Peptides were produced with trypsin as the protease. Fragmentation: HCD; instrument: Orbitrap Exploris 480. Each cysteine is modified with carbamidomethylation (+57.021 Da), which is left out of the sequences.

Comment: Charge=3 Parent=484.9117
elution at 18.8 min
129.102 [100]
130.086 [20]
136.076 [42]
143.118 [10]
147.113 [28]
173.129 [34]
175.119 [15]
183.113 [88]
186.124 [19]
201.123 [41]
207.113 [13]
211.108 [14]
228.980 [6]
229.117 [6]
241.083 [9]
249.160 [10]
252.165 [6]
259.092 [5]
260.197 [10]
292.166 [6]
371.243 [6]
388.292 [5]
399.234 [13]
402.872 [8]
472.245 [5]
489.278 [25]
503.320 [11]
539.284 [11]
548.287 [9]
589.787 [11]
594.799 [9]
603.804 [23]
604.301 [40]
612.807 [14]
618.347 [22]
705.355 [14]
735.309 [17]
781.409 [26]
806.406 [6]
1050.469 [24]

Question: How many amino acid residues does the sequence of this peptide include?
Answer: 12 amino acid residues.

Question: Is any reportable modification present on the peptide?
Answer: No reportable modification.

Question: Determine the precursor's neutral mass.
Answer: 1451.713 Da = 3 × (m/z − 1.00728).

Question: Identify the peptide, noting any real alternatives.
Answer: EVEEGKYDDKIK
Certainty: firm, 99%

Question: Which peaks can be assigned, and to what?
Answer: y1 (147.113), y2 (260.197), y3 (388.292), y4 (503.320), y4 2+ (252.165), y5 (618.347), y6 (781.409), y9 2+ (548.287), y10 2+ (612.807), b2 (229.117), y1-H2O (129.102), y1-NH3 (130.086), y9-H2O 2+ (539.284), y10-H2O 2+ (603.804), y10-NH3 2+ (604.301), b2-H2O (211.108), a2 (201.123), GK internal (186.124), EE-H2O internal (241.083), EE internal (259.092), KY internal (292.166), imm. Y (136.076)